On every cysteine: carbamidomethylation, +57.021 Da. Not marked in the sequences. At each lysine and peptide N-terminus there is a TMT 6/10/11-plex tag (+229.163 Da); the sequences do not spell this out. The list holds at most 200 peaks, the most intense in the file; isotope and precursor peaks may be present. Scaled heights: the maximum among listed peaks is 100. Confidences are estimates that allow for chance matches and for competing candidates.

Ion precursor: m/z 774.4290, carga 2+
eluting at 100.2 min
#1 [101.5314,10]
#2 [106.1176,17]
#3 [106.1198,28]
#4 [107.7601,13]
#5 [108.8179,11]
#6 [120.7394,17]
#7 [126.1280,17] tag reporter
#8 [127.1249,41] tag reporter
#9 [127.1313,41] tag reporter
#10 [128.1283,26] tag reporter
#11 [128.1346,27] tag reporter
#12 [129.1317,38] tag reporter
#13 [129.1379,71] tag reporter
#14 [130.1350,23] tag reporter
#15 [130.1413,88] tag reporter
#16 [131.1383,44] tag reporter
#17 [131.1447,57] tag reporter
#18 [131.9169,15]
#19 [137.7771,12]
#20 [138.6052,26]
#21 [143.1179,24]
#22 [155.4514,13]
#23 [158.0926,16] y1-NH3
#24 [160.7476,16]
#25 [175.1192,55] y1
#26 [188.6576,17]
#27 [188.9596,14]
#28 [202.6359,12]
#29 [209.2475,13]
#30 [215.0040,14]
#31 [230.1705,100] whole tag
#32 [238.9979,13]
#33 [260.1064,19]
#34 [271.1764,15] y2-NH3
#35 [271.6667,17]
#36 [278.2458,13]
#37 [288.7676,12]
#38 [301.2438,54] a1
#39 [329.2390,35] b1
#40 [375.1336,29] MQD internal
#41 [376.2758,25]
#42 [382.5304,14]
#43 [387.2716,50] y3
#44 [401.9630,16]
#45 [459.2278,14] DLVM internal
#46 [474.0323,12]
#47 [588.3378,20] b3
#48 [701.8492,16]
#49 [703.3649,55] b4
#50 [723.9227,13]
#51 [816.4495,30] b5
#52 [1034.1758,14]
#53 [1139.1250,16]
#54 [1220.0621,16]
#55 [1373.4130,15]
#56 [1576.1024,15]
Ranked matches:
1) VMQDLVMDVLR - 0.99
Modifications: only the fixed ones | Theoretical neutral mass: 1546.8414 Da | Precursor error: +1.3 ppm | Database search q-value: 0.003 | Protein's organism: Drosophila melanogaster | Measured neutral mass: 1546.843 Da | Stretches of unproven order: M2-Q3, V6-D8, V9-L10

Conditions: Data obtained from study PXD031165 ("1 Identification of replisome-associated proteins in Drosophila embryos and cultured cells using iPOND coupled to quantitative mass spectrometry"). The analysed material came from Drosophila melanogaster. The sample: material: whole embryos; time: 3-5 h after egg laying (post-MZT); extract: iPOND streptavidin pull-down of EdU-labelled nascent chromatin; multiplexed conditions: EdU pulse and thymidine chase replicates. The proteins underwent trypsin digestion. Method used for fragmentation: HCD.